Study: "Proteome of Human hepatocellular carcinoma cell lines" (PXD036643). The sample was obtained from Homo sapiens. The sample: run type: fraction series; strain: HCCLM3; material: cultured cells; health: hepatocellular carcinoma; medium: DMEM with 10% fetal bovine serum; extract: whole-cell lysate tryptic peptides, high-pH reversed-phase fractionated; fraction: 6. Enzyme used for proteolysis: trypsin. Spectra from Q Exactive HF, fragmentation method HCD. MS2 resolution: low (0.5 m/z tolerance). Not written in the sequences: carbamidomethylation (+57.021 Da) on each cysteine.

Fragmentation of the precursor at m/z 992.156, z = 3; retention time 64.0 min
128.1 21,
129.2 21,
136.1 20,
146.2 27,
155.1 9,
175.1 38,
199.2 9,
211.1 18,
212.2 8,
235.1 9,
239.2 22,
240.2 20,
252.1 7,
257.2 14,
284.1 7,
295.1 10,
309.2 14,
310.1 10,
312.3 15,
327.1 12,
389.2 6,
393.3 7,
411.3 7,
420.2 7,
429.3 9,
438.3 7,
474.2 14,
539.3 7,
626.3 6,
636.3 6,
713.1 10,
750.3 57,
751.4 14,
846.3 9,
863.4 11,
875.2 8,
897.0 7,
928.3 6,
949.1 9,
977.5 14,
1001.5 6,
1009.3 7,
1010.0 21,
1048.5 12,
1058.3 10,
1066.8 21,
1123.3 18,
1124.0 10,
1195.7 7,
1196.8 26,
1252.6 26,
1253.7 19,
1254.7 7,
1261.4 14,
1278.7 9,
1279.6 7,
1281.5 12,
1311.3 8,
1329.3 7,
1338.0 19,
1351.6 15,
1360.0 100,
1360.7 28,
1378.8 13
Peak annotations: immonium Y = 136.1; y1 = 175.1; b2-H2O = 239.2; b2 = 257.2; y2-NH3 = 295.1; y2 = 312.3; y5^2 = 327.1; y3-H2O = 393.3; y3 = 411.3; b4-NH3 = 438.3; y4 = 539.3; y5-NH3 = 636.3; y6 = 750.3; y6 13C = 751.4; y7 = 863.4; y8 = 977.5; y18^2 = 1010.0; y9 = 1048.5; y19^2 = 1066.8; y20^2 = 1123.3; y10 = 1195.7; y21^2 = 1196.8; y11 = 1252.6; y11 13C = 1253.7; a11 = 1278.7; y23^2 = 1311.3; y12 = 1351.6; y24^2 = 1360.0
Likeliest peptide: QQPTQFINPETPGYVGFANLPNQVHR + a sodium ion in place of a proton (+21.982 Da) (site open) - 90%
Measured neutral mass: 2973.446 Da